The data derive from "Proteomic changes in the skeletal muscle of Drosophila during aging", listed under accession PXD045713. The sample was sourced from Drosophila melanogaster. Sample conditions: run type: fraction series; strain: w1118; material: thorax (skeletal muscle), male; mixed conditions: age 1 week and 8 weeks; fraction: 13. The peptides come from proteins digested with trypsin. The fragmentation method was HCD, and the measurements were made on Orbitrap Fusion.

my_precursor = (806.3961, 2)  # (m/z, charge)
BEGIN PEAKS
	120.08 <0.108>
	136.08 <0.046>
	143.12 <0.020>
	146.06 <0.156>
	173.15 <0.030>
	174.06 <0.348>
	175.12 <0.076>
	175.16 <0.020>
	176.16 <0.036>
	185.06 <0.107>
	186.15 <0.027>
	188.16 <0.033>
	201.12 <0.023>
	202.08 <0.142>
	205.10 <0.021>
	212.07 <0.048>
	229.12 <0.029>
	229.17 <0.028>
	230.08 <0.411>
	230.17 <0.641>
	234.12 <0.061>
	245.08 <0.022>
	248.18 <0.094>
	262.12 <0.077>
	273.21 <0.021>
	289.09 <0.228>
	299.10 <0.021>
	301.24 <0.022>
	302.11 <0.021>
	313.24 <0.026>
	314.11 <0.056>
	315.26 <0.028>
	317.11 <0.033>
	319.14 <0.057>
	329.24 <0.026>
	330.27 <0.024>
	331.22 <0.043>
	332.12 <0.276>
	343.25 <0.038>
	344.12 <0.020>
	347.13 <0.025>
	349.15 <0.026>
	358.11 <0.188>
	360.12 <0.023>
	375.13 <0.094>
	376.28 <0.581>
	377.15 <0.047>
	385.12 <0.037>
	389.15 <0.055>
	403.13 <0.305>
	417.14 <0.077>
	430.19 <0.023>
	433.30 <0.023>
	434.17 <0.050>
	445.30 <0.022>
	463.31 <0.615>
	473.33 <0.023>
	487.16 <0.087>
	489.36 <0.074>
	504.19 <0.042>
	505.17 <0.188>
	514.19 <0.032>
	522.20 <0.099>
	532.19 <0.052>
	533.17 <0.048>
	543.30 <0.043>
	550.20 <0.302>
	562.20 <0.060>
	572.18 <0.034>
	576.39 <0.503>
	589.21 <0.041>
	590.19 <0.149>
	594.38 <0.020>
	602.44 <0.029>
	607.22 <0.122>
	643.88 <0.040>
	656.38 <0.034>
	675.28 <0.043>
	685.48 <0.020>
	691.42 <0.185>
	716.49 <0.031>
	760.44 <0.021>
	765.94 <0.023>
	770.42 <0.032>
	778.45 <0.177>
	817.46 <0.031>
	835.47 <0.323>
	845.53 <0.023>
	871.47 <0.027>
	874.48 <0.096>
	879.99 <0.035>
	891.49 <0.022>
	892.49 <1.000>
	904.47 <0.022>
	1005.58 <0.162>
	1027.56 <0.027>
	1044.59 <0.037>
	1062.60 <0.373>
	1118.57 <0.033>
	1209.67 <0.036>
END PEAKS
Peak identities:
120.08,imm F
146.06,a1
174.06,b1
201.12,int(LS)
202.08,int(GGS)
205.10,int(FG)
229.12,int(DL)
230.08,int(DN)
230.17,intact tag
234.12,int(NF-CO)
262.12,int(NF)
289.09,b2
317.11,int(GGSD)
319.14,int(NFG)
375.13,a3
376.28,y1
377.15,int(DNF)
385.12,b3-H2O
403.13,b3
434.17,int(DNFG)
445.30,y2-H2O
463.31,y2
522.20,a4
532.19,b4-H2O
533.17,b4-NH3
550.20,b4
576.39,y3
589.21,b5-H2O
590.19,b5-NH3
607.22,b5
691.42,y4
760.44,y5-H2O
778.45,y5
817.46,y6-H2O
835.47,y6
874.48,y7-H2O
892.49,y7
1005.58,y8
1044.59,y9-H2O
1062.60,y9
1209.67,y10
Possible sequences:
#1 (+42.01)-MDNFGLGGSDLSK(+229.16) | 99%
PTMs: acetylation on the N-terminus and a TMT 6/10/11-plex tag on K13; Formula: C66[13C]4H111N16[15N]O24S; Calculated monoisotopic mass: 1610.7813 Da; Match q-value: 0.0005